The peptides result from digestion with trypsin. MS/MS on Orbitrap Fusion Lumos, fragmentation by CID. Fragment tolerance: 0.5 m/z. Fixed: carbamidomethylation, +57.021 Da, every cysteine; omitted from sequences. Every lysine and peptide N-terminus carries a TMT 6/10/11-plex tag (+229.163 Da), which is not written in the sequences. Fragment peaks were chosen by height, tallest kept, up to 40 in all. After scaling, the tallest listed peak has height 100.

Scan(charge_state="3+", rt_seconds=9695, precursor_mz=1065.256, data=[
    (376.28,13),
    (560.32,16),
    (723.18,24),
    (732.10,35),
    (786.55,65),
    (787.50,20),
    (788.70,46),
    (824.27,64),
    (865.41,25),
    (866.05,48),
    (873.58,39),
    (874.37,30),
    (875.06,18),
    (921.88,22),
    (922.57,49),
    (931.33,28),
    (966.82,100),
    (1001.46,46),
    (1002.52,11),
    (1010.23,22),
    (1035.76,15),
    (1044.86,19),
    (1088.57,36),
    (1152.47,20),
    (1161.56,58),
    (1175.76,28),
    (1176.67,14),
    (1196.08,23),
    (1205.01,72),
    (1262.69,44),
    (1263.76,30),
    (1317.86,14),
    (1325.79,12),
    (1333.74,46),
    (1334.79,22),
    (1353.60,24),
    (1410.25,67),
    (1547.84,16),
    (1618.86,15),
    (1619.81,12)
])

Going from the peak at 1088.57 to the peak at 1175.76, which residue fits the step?
Gap of 87.19 observed, consistent with residue mass 87.03 for serine (S).

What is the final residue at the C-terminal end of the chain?
Lysine (K)

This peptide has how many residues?
Peptide length = 27 residues.

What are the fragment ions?
ion	m/z
y(1)	376.28
y(3)	560.32
y(5)	786.55
y(6)	873.58
y(7)	1001.46
y(8)	1088.57
y(9)	1175.76
y(10)	1262.69
y(11)	1333.74
y(13)	1547.84
y(14)	1618.86
b(11)	1325.79
b(12)++	732.10
b(13)++	788.70
b(14)++	824.27
b(16)++	931.33
b(17)++	966.82
b(18)++	1010.23
b(21)++	1161.56
b(22)++	1205.01
b(24)++	1317.86
b(25)++	1353.60
b(15)-H2O++	865.41
b(19)-H2O++	1044.86
b(21)-H2O++ or b(21)-NH3++	1152.47
b(22)-H2O++ or b(22)-NH3++	1196.08
y(5) isotope	787.50
y(7) isotope	1002.52
y(9) isotope	1176.67
y(10) isotope	1263.76
y(11) isotope	1334.79
y(14) isotope	1619.81

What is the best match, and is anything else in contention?
NAQAPLALTESHLATLASSSQSPEAIK (confidence 0.99)